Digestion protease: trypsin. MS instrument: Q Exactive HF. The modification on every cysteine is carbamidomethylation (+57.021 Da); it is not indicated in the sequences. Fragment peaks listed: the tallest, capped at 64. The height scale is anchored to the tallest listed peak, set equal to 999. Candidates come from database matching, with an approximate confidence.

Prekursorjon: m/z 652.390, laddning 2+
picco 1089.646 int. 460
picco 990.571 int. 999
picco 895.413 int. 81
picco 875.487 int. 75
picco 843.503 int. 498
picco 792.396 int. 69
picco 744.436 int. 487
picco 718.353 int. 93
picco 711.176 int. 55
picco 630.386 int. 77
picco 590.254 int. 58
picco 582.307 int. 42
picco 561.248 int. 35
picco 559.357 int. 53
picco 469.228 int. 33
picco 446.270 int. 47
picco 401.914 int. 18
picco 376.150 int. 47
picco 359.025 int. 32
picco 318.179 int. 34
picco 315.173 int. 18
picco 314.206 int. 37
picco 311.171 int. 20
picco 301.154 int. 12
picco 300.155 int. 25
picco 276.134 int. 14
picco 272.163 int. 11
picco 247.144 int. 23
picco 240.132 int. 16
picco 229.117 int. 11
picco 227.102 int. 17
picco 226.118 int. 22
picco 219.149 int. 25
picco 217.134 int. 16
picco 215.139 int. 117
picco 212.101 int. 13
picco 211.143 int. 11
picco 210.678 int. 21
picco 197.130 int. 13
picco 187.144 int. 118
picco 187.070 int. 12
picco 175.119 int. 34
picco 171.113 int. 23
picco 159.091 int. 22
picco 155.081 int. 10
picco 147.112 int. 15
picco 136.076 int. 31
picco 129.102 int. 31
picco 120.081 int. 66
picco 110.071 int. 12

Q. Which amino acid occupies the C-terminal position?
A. It is arginine (R).

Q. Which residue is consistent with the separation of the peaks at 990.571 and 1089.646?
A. Gap of 99.075 observed, consistent with residue mass 99.068 for valine (V).

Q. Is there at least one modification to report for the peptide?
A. No modification to report.

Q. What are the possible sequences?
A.
1. TLVFVNAISALR [very strong]

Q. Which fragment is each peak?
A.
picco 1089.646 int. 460 [y10]
picco 990.571 int. 999 [y9]
picco 895.413 int. 81 [n/a]
picco 875.487 int. 75 [n/a]
picco 843.503 int. 498 [y8]
picco 792.396 int. 69 [n/a]
picco 744.436 int. 487 [y7]
picco 718.353 int. 93 [n/a]
picco 711.176 int. 55 [n/a]
picco 630.386 int. 77 [y6]
picco 590.254 int. 58 [n/a]
picco 582.307 int. 42 [n/a]
picco 561.248 int. 35 [n/a]
picco 559.357 int. 53 [y5]
picco 469.228 int. 33 [n/a]
picco 446.270 int. 47 [y4]
picco 401.914 int. 18 [n/a]
picco 376.150 int. 47 [n/a]
picco 359.025 int. 32 [n/a]
picco 318.179 int. 34 [n/a]
picco 315.173 int. 18 [n/a]
picco 314.206 int. 37 [b3]
picco 311.171 int. 20 [n/a]
picco 301.154 int. 12 [n/a]
picco 300.155 int. 25 [n/a]
picco 276.134 int. 14 [n/a]
picco 272.163 int. 11 [internal AIS]
picco 247.144 int. 23 [internal VF]
picco 240.132 int. 16 [n/a]
picco 229.117 int. 11 [n/a]
picco 227.102 int. 17 [n/a]
picco 226.118 int. 22 [n/a]
picco 219.149 int. 25 [internal VF-CO]
picco 217.134 int. 16 [n/a]
picco 215.139 int. 117 [b2]
picco 212.101 int. 13 [n/a]
picco 211.143 int. 11 [n/a]
picco 210.678 int. 21 [n/a]
picco 197.130 int. 13 [b2-H2O]
picco 187.144 int. 118 [a2]
picco 187.070 int. 12 [n/a]
picco 175.119 int. 34 [y1]
picco 171.113 int. 23 [n/a]
picco 159.091 int. 22 [n/a]
picco 155.081 int. 10 [n/a]
picco 147.112 int. 15 [n/a]
picco 136.076 int. 31 [n/a]
picco 129.102 int. 31 [n/a]
picco 120.081 int. 66 [Imm-F]
picco 110.071 int. 12 [n/a]

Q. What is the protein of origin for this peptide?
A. Helicase C-terminal domain-containing protein (PPAR00522_LOCUS10112, A0A7S0V0C1, Polytomella parva), residues 321 to 332.

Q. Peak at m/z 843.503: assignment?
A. mz=843.503; ion=y8; description=the last 8 residues (VNAISALR), charge 1+

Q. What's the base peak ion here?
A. What appears at m/z 990.571 is y9, namely the last 9 residues (FVNAISALR), charge 1+.

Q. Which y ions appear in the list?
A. y1, y4, y5, y6, y7, y8, y9 and y10.